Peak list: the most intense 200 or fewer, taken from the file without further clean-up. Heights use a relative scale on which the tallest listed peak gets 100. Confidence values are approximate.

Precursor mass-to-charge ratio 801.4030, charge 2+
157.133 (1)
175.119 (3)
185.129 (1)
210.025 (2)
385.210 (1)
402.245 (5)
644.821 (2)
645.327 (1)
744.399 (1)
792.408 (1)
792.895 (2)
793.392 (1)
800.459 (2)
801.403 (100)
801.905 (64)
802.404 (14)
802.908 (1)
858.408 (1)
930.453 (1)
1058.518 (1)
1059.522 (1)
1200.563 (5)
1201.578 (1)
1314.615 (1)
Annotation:
175.119  y1
402.245  y3
744.399  y6
930.453  y8
644.821  y11++
185.129  b2
385.210  b4
858.408  b8
1200.563  b11
1314.615  b12
157.133  a2
792.408  precursor-H2O++
792.895  precursor-NH3++
801.403  precursor++
645.327  y11++ 13C
793.392  precursor-NH3++ 13C
801.905  precursor++ 13C
802.404  precursor++ 13C2
802.908  precursor++ 13C3
Plausible peptides:
* ALEAMRGELNDNLR [very high, 99%]
Mods: none; Molecular formula: C65H112N22O23S; Calculated mass: 1600.7991 Da; Mass error: -4.8 ppm; Share of listed intensity explained: 97%; Backbone bonds with an ion: 8 of 13; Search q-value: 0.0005; Measured neutral mass: 1600.791 Da; Residues the ladder does not order: A1-L2, M5-R6, G7-E8, L9-D11

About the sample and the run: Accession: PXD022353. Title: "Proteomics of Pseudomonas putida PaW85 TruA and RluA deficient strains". Biological source: Pseudomonas putida KT2440. Sample conditions: strain: PaW85 (KT2440 isogenic); material: whole cells; genotype: rluA deletion; medium: M9 glucose + casamino acids; time: mid-log phase. Proteolysis: trypsin. The data come from LTQ Orbitrap XL.